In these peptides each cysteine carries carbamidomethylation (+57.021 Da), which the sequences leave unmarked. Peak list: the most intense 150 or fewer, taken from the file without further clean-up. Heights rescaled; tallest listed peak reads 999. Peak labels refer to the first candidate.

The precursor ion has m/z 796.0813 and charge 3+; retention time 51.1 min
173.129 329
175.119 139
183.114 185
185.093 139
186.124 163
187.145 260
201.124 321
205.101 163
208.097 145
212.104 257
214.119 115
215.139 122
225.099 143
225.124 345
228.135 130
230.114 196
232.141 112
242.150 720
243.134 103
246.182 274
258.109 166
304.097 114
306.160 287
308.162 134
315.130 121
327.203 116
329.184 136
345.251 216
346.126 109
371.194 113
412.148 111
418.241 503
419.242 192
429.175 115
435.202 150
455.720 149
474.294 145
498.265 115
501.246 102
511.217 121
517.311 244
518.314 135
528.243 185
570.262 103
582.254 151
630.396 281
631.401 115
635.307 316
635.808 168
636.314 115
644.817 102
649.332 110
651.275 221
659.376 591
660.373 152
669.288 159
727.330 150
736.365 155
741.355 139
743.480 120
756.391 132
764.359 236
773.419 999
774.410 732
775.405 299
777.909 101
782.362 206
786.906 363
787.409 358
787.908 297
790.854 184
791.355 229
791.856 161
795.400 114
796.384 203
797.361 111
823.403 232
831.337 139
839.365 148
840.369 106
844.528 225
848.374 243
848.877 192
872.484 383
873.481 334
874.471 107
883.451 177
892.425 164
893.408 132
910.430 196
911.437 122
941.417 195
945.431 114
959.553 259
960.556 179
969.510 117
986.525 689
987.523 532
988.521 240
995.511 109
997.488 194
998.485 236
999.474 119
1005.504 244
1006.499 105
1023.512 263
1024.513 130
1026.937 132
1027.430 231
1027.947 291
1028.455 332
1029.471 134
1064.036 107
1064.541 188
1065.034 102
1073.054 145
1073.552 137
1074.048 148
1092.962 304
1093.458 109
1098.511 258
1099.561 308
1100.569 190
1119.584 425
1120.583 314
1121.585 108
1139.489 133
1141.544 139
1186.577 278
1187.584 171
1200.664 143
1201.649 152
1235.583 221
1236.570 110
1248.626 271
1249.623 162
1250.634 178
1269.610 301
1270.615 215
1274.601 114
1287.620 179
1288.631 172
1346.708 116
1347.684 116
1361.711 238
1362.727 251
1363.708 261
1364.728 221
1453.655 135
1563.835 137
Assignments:
mz,ion
246.18,y2
345.25,y3
173.13,y3++
474.29,y4
659.38,y6
773.42,y7
872.48,y8
986.53,y9
1200.66,y11
1363.71,y12
1563.84,y14
1073.05,y19++
242.15,b2
371.19,b3
823.40,b7
910.43,b8
455.72,b8++
1023.51,b9
1186.58,b10
1287.62,b11
756.39,y7-NH3
969.51,y9-NH3
1346.71,y12-NH3
1064.04,y19-H2O++
1064.54,y19-NH3++
225.12,b2-NH3
892.43,b8-H2O
893.41,b8-NH3
1005.50,b9-H2O
1269.61,b11-H2O
635.31,b11-H2O++
795.40,a7
315.13,int GQE
327.20,int LNV
329.18,int TLN
346.13,int ESE
429.18,int NGQE
501.25,int HSIY
635.81,b11-H2O++ 13C
636.31,b11-H2O++ 13C2
660.37,y6 13C
873.48,y8 13C
911.44,b8 13C
987.52,y9 13C
988.52,y9 13C2
1006.50,b9-H2O 13C
1024.51,b9 13C
1065.03,y19-NH3++ 13C
1073.55,y19++ 13C
1074.05,y19++ 13C2
1187.58,b10 13C
1270.62,b11-H2O 13C
1288.63,b11 13C
Peptide candidates:
#1 LQESEVHSIYTLNVNGQEVVK, probability 0.99
Elemental formula: C104H168N28O36; Calculated monoisotopic mass: 2385.2176 Da; Precursor error: +1.9 ppm; Explained intensity: 40%; Cleavages seen: 14 of 20; Residues whose order the peaks leave open: L1-Q2, S4-H7, G16-Q17, V20-K21

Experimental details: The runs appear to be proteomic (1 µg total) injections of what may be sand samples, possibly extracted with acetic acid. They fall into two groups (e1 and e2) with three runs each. Proteins were digested with trypsin. Peptide fragmentation: HCD.